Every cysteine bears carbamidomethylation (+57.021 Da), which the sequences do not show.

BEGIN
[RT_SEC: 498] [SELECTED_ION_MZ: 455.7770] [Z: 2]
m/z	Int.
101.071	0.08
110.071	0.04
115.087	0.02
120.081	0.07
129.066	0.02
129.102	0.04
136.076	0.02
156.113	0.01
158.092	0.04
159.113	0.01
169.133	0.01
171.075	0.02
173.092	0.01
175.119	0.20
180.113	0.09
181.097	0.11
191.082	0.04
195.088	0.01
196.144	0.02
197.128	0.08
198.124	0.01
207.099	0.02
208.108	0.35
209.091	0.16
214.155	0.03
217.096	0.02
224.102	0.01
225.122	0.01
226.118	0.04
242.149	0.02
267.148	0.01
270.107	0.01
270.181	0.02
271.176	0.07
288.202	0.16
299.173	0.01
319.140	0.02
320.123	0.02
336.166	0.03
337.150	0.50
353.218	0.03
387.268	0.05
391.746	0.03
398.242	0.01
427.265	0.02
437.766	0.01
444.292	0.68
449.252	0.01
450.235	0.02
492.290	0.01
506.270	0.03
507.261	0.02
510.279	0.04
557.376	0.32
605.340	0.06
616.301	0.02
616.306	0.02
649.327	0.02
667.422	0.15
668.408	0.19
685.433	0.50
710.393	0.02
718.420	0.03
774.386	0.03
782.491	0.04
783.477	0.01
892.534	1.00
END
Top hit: QPQLGVLR (99%)
Formula: C40H71N13O11
Calculated monoisotopic mass: 909.5396 Da
Backbone bonds with an ion: 7 of 7
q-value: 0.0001
Order not shown by the fragments: none
Matched peaks:
101.071	a1
158.092	y1-17
175.119	y1
198.124	a2
208.108	b2-18
209.091	b2-17
214.155	int(QL-28)
226.118	b2
242.149	int(QL)
270.181	int(LGV)
271.176	y2-17
288.202	y2
299.173	int(QLG)
336.166	b3-18
337.150	b3-17
387.268	y3
391.746	y7(2+)
398.242	int(QLGV)
427.265	y4-17
444.292	y4
449.252	b4-18
450.235	b4-17
506.270	b5-18
557.376	y5
605.340	b6-18
668.408	y6-17
685.433	y6
718.420	b7-18
782.491	y7

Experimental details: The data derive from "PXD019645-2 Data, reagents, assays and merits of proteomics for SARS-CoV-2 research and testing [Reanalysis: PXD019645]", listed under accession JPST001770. Digestion enzyme: trypsin. The instrument used was Orbitrap Fusion Lumos.